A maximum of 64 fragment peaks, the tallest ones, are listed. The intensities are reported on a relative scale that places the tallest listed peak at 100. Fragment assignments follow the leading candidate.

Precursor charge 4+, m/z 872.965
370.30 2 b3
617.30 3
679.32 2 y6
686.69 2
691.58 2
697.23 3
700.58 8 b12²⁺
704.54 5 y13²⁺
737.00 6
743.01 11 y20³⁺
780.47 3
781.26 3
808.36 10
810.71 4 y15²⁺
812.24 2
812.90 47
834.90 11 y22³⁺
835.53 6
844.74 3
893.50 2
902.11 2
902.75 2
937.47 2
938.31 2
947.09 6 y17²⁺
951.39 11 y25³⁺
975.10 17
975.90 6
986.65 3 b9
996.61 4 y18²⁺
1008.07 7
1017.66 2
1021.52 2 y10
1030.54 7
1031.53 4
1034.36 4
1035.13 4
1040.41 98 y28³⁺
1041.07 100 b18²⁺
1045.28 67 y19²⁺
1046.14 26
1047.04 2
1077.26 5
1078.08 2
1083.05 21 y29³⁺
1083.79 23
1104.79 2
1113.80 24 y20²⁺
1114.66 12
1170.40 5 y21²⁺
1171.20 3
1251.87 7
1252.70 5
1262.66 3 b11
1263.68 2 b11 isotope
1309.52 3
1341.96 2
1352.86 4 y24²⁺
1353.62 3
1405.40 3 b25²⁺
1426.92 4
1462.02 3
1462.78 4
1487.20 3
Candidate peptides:
#1 LKKPVAFSDYIHPVC[Carbamidomethyl]LPDRETAASLLQAGYK at M+1 (0.90)
Monoisotopic mass: 3486.8333 Da | Intensity explained: 60% | Bond coverage: 14 of 30

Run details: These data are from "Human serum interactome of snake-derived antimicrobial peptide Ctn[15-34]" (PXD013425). This one is from Homo sapiens. Proteins were digested with trypsin. Instrument used: LTQ Orbitrap Velos. Fragmentation used: CID. Fragment m/z values are accurate only to about 0.5.